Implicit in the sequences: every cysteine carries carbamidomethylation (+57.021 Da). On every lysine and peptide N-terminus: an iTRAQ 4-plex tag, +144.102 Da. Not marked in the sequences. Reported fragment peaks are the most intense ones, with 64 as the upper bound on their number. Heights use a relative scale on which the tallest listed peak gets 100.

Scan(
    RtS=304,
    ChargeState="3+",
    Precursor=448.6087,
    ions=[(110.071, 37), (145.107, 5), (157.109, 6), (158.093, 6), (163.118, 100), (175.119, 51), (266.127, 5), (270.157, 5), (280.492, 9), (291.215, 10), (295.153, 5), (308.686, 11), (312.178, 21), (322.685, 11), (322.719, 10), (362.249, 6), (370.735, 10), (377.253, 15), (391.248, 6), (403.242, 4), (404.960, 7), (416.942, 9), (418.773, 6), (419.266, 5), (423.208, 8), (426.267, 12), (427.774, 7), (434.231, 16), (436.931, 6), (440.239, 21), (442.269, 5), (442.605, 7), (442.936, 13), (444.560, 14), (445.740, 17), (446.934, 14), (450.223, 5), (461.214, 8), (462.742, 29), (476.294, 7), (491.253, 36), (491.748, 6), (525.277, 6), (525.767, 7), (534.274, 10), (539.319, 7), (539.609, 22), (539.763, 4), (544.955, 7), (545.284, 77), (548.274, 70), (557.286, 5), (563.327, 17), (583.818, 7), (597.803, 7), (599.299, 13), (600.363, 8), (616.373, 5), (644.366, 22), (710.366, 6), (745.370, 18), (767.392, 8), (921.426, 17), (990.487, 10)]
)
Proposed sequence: KVQHSNAK - fairly confident
Modifications: only the fixed ones
Precursor error: -0.3 ppm
Cleavages seen: 5 of 7
Precursor neutral mass: 1342.804 Da
Order taken from the database: K1-Q3
Labelled peaks:
110.071	H immonium
291.215	y_1
322.719	b_3^2
362.249	y_2
391.248	b_4^2
442.605	precursor-H2O^3
442.936	precursor-NH3^3
476.294	y_3
563.327	y_4

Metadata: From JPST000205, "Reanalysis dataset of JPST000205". Species of origin: Homo sapiens. Conditions of this sample: strain: HCT116; material: cells; health: colorectal cancer; itraq mix: metastatic clone (116, 117) vs non-metastatic parent clone (114, 115). Digestion of the proteins employed trypsin. Instrument | LTQ Orbitrap Velos.